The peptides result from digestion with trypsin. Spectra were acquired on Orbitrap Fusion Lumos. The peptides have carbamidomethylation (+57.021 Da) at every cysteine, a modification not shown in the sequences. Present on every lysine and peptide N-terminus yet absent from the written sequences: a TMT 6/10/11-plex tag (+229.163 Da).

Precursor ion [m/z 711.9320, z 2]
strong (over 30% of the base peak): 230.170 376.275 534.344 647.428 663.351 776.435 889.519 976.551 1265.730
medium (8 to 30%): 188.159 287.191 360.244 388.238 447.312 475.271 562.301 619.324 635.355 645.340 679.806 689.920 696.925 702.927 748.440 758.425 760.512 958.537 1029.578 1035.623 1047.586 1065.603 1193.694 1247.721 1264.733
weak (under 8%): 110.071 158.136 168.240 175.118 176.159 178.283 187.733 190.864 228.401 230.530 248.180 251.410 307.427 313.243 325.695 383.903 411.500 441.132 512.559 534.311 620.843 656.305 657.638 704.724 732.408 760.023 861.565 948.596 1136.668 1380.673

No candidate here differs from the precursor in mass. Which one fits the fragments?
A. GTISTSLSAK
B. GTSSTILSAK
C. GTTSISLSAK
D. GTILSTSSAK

It is B, GTSSTILSAK.

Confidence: 0.99
What each peak is: y1 (376.275), y2 (447.312), y3 (534.344), y4 (647.428), y5 (760.512), y6 (861.565), y7 (948.596), y8 (1035.623), y9 (1136.668), b1 (287.191), b2 (388.238), b3 (475.271), b4 (562.301), b5 (663.351), b6 (776.435), b7 (889.519), b8 (976.551), b9 (1047.586), b5-H2O (645.340), b6-H2O (758.425), b8-H2O (958.537), b9-H2O (1029.578), a2 (360.244), a4 (534.311), a5 (635.355), a6 (748.440), precursor-H2O²⁺ (702.927), whole tag (230.170)